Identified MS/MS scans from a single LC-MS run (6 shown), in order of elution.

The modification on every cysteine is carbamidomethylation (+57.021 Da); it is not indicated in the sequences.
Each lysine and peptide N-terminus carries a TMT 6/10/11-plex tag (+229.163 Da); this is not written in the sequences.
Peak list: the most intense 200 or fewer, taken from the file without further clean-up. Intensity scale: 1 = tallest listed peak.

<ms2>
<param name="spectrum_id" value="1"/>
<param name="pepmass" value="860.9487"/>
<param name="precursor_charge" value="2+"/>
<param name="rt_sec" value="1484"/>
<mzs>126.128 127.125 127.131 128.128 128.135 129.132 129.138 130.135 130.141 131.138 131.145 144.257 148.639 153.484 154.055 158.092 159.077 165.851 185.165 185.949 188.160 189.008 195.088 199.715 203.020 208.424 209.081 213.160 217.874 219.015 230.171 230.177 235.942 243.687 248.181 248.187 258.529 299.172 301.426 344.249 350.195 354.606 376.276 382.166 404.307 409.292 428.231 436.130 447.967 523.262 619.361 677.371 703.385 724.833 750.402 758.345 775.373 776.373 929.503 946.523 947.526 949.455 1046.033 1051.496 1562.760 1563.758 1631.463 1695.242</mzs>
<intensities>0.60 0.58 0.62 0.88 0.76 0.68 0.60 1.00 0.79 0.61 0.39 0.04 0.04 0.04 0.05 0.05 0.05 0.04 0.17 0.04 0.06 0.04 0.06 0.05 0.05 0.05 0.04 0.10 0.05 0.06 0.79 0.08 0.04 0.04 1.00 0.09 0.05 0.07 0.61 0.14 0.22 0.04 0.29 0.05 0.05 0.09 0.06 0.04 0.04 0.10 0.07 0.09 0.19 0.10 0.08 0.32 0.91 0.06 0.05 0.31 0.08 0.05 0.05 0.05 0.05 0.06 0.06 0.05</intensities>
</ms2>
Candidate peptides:
- RCNDPVMNEK: 0.90
PTMs: only the fixed ones
Formula: C65[13C]8H123N19[15N]2O22S2
Bonds covered: 4 of 9
Assignments: 126.128 reporter ion; 127.125 reporter ion; 127.131 reporter ion; 128.128 reporter ion; 128.135 reporter ion; 129.132 reporter ion; 129.138 reporter ion; 130.135 reporter ion; 130.141 reporter ion; 131.138 reporter ion; 131.145 reporter ion; 230.171 intact tag; 376.276 y1; 619.361 y3; 750.402 y4; 758.345 b4-17; 775.373 b4; 776.373 b4 isotope; 929.503 y6-17; 946.523 y6; 947.526 y6 isotope

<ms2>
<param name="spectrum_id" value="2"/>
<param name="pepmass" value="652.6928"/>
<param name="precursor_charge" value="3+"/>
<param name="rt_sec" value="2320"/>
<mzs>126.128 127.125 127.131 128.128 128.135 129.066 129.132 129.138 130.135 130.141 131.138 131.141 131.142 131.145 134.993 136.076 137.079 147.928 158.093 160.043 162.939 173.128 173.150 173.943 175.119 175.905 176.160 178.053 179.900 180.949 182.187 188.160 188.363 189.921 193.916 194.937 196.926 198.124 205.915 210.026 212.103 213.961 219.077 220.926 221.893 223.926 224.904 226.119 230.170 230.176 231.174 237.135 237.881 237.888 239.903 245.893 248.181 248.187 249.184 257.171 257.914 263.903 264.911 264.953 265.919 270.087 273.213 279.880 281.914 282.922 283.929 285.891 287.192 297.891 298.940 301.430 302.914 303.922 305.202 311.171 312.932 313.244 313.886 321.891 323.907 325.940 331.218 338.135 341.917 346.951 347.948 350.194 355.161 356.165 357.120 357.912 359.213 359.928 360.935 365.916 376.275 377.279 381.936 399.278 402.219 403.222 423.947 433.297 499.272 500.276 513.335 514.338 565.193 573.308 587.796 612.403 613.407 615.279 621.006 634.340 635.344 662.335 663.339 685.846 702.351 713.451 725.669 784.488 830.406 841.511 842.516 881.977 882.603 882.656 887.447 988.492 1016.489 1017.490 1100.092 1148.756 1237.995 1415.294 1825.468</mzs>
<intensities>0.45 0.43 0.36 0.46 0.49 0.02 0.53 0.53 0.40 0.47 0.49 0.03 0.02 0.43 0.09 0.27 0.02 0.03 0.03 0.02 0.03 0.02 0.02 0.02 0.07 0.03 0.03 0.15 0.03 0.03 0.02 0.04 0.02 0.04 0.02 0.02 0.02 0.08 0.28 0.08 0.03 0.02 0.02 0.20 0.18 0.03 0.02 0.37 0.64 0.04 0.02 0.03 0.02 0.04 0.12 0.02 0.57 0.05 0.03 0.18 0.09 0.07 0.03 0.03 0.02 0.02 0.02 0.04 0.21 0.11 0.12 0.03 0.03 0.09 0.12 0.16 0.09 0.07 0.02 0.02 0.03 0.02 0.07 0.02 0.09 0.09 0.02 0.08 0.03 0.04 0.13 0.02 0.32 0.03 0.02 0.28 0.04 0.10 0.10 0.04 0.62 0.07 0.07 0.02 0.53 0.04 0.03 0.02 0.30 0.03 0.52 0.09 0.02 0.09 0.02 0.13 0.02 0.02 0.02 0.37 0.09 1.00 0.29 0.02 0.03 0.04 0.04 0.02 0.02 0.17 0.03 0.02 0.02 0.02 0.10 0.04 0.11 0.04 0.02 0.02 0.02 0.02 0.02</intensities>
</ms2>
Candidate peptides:
- GDPYPQEVGATVHK: 0.99
PTMs: only the fixed ones
Formula: C82[13C]8H140N20[15N]2O26
Bonds covered: 12 of 13
Assignments: 126.128 reporter ion; 127.125 reporter ion; 127.131 reporter ion; 128.128 reporter ion; 128.135 reporter ion; 129.132 reporter ion; 129.138 reporter ion; 130.135 reporter ion; 130.141 reporter ion; 131.138 reporter ion; 131.141 reporter ion; 131.142 reporter ion; 131.145 reporter ion; 136.076 imm Y; 137.079 imm Y isotope; 230.170 intact tag; 231.174 intact tag isotope; 257.171 y2^2; 287.192 b1; 355.161 int. PQE; 356.165 int. PQE isotope; 376.275 y1; 377.279 y1 isotope; 402.219 b2; 403.222 b2 isotope; 499.272 b3; 500.276 b3 isotope; 513.335 y2; 514.338 y2 isotope; 612.403 y3; 613.407 y3 isotope; 615.279 int. PYPQE; 634.340 a4; 635.344 a4 isotope; 662.335 b4; 663.339 b4 isotope; 713.451 y4; 784.488 y5; 841.511 y6; 842.516 y6 isotope; 887.447 b6; 988.492 a7; 1016.489 b7; 1017.490 b7 isotope

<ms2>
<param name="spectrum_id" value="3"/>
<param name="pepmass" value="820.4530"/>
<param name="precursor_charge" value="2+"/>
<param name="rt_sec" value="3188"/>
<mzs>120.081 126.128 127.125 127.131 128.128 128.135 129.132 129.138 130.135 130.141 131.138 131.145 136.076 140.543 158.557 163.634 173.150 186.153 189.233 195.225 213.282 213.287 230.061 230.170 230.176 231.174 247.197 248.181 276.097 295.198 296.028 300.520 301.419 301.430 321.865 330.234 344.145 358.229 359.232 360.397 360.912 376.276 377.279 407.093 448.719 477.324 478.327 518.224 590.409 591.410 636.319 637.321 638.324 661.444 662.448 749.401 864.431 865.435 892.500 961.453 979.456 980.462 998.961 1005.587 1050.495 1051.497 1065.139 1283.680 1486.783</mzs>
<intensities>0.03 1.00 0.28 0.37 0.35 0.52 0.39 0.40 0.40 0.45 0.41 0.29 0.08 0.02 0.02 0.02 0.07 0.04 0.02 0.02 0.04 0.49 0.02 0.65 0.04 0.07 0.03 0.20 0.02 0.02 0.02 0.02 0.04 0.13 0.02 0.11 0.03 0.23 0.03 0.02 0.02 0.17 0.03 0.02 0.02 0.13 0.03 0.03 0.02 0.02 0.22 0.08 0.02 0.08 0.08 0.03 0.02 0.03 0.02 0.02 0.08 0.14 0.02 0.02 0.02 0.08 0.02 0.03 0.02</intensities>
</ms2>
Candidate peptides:
- QYDIDDAITK: 0.99
PTMs: only the fixed ones
Formula: C67[13C]8H120N14[15N]2O24
Bonds covered: 8 of 9
Assignments: 126.128 reporter ion; 127.125 reporter ion; 127.131 reporter ion; 128.128 reporter ion; 128.135 reporter ion; 129.132 reporter ion; 129.138 reporter ion; 130.135 reporter ion; 130.141 reporter ion; 131.138 reporter ion; 131.145 reporter ion; 136.076 imm Y; 230.170 intact tag; 231.174 intact tag isotope; 330.234 a1; 344.145 int. DID; 358.229 b1; 359.232 b1 isotope; 376.276 y1; 377.279 y1 isotope; 477.324 y2; 478.327 y2 isotope; 590.409 y3; 636.319 b3; 637.321 b3 isotope; 638.324 b3 2nd isotope; 661.444 y4; 749.401 b4; 864.431 b5; 961.453 b6-18; 979.456 b6; 1050.495 b7

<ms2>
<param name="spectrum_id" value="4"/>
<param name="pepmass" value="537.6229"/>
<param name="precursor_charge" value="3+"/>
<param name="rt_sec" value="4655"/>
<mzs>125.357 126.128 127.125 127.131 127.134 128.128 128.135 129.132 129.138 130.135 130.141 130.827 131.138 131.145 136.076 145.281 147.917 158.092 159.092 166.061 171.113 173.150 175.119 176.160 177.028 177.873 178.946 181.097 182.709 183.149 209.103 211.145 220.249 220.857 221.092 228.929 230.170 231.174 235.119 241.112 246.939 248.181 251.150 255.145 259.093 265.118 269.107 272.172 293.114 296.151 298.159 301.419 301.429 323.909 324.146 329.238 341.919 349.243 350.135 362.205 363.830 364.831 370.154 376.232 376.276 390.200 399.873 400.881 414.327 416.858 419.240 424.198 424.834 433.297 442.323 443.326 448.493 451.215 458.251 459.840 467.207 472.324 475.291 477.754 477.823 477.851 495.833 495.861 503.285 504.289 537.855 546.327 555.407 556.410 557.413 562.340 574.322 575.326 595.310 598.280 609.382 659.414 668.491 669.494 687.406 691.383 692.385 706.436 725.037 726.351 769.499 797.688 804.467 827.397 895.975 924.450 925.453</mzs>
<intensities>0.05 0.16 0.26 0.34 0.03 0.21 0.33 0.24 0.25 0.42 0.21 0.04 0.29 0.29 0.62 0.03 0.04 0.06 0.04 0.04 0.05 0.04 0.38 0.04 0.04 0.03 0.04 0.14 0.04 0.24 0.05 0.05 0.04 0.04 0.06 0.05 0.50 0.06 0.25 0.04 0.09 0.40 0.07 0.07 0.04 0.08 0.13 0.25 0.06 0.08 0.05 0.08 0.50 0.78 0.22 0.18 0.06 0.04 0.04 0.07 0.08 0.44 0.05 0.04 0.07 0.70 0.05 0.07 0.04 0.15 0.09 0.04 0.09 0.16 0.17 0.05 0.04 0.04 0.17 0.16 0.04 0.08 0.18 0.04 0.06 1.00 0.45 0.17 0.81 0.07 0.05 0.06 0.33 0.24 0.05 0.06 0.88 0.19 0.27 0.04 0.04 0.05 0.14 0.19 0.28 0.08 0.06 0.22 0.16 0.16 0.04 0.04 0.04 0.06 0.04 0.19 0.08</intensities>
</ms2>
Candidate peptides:
- CLALPTMHWPR: 0.99
PTMs: only the fixed ones
Formula: C70[13C]4H116N19[15N]O16S2
Bonds covered: 10 of 10
Assignments: 126.128 reporter ion; 127.125 reporter ion; 127.131 reporter ion; 127.134 reporter ion; 128.128 reporter ion; 128.135 reporter ion; 129.132 reporter ion; 129.138 reporter ion; 130.135 reporter ion; 130.141 reporter ion; 131.138 reporter ion; 131.145 reporter ion; 158.092 y1-17; 159.092 imm W; 175.119 y1; 230.170 intact tag; 231.174 intact tag isotope; 255.145 y2-17; 272.172 y2; 298.159 y4^2; 362.205 a1; 370.154 int. TMH; 390.200 b1; 458.251 y3; 467.207 int. PTMH; 475.291 a2; 503.285 b2; 504.289 b2 isotope; 546.327 a3; 574.322 b3; 575.326 b3 isotope; 595.310 y4; 659.414 a4; 687.406 b4; 726.351 y5; 827.397 y6; 924.450 y7; 925.453 y7 isotope
Likely also present: VLLLHLEEGK (3+), giving 376.276 y1; 433.297 y2; 442.323 b2; 555.407 b3; 562.340 y3; 668.491 b4; 691.383 y4; 804.467 y5

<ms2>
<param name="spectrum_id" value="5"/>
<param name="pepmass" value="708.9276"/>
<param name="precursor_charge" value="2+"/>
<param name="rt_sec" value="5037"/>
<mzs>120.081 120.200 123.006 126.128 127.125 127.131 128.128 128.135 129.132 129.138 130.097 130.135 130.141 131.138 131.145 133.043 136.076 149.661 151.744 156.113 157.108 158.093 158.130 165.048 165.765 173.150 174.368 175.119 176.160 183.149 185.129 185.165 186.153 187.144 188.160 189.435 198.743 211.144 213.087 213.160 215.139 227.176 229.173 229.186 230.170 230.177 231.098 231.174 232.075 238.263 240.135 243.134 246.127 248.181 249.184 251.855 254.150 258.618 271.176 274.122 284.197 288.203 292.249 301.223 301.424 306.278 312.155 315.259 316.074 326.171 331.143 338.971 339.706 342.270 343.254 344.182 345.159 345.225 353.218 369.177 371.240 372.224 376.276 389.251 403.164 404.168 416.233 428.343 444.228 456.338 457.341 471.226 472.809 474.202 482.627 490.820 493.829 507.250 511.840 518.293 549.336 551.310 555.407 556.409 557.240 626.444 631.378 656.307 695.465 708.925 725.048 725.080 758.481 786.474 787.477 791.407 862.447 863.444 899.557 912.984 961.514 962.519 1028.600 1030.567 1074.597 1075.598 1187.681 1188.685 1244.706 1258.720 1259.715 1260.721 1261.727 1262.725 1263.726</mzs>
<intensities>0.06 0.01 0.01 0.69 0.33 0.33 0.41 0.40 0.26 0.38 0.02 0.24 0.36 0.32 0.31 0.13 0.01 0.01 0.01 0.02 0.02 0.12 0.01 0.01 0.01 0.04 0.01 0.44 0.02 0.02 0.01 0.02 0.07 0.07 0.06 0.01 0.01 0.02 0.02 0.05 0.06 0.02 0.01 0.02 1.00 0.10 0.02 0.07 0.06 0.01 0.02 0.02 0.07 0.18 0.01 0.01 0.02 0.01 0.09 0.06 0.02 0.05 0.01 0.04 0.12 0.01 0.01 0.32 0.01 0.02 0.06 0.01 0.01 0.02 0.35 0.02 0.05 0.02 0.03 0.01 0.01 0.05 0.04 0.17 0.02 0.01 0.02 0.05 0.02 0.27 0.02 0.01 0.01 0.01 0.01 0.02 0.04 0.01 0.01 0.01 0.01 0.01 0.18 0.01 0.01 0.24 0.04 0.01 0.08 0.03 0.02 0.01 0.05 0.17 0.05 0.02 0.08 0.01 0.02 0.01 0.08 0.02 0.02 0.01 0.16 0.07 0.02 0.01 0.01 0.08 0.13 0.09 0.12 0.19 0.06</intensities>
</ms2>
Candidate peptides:
- IIVACIETLR: 0.99
PTMs: only the fixed ones
Formula: C60[13C]4H114N15[15N]O17S
Bonds covered: 9 of 9
Assignments: 126.128 reporter ion; 127.125 reporter ion; 127.131 reporter ion; 128.128 reporter ion; 128.135 reporter ion; 129.132 reporter ion; 129.138 reporter ion; 130.135 reporter ion; 130.141 reporter ion; 131.138 reporter ion; 131.145 reporter ion; 133.043 imm C(cam); 157.108 y1-18; 158.093 y1-17; 175.119 y1; 185.165 int. IV-28; 187.144 int. TL-28; 213.087 int. ET-18; 213.160 int. IV; 215.139 int. TL; 230.170 intact tag; 231.098 int. ET; 231.174 intact tag isotope; 232.075 int. AC; 243.134 int. IE; 246.127 int. CI-28; 271.176 y2-17; 274.122 int. CI; 284.197 int. IVA; 288.203 y2; 315.259 a1; 326.171 int. IET-18; 331.143 int. VAC; 343.254 b1; 344.182 int. IET; 345.159 int. ACI; 371.240 y3-18; 372.224 y3-17; 389.251 y3; 403.164 int. CIE; 428.343 a2; 444.228 int. IVAC; 456.338 b2; 457.341 b2 isotope; 474.202 int. ACIE; 518.293 y4; 555.407 b3; 556.409 b3 isotope; 626.444 b4; 631.378 y5; 708.925 precursor^2; 758.481 a5; 786.474 b5; 787.477 b5 isotope; 791.407 y6; 862.447 y7; 863.444 y7 isotope; 899.557 b6; 961.514 y8; 962.519 y8 isotope; 1028.600 b7; 1074.597 y9; 1075.598 y9 isotope

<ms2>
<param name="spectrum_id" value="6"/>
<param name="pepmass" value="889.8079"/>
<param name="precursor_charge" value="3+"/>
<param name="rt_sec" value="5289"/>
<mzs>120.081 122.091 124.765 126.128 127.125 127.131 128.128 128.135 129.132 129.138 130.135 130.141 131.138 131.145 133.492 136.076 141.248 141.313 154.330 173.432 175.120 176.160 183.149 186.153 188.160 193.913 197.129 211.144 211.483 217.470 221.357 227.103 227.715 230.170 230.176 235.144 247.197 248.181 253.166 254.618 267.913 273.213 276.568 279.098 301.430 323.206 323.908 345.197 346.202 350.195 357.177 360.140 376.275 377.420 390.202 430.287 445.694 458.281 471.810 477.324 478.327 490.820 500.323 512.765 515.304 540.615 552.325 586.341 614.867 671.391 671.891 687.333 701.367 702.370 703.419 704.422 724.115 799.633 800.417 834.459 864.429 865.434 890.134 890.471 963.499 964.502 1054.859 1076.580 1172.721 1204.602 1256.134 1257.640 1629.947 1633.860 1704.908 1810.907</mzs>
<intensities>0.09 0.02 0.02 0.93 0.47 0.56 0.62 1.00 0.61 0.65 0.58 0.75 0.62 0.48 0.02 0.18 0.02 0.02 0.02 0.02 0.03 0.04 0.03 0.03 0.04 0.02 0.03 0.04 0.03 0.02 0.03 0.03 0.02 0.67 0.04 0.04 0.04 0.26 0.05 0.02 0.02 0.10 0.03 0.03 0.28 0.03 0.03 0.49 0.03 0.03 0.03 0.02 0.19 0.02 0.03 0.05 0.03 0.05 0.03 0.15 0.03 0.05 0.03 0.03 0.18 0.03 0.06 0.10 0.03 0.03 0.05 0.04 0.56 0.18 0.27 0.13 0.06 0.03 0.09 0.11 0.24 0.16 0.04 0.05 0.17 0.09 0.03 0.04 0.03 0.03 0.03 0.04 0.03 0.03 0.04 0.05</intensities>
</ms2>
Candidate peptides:
- DLGADYVLTEEELRMPETK: 0.99
PTMs: only the fixed ones
Formula: C111[13C]8H193N25[15N]2O39S
Bonds covered: 13 of 18
Assignments: 126.128 reporter ion; 127.125 reporter ion; 127.131 reporter ion; 128.128 reporter ion; 128.135 reporter ion; 129.132 reporter ion; 129.138 reporter ion; 130.135 reporter ion; 130.141 reporter ion; 131.138 reporter ion; 131.145 reporter ion; 136.076 imm Y; 227.103 int. PE; 230.170 intact tag; 279.098 int. DY; 345.197 b1; 346.202 b1 isotope; 357.177 int. LGAD; 360.140 int. TEE; 376.275 y1; 430.287 a2; 458.281 b2; 477.324 y2; 478.327 y2 isotope; 515.304 b3; 552.325 y7^2; 586.341 b4; 701.367 b5; 702.370 b5 isotope; 703.419 y4; 704.422 y4 isotope; 834.459 y5; 864.429 b6; 865.434 b6 isotope; 963.499 b7; 964.502 b7 isotope; 1076.580 b8; 1704.908 y12

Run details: Source organism: Mus musculus. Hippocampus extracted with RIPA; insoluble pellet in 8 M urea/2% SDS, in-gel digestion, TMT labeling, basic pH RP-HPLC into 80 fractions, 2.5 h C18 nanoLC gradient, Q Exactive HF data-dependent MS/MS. Conditions of this sample: run type: fraction series; material: hippocampus; time: 12 months of age; extract: RIPA-insoluble fraction (8 M urea, 2% SDS); tmt mix: wild type and N40K transgenic; fraction: 32. Proteins were cut into peptides with trypsin. Data were collected with HCD fragmentation on Q Exactive HF.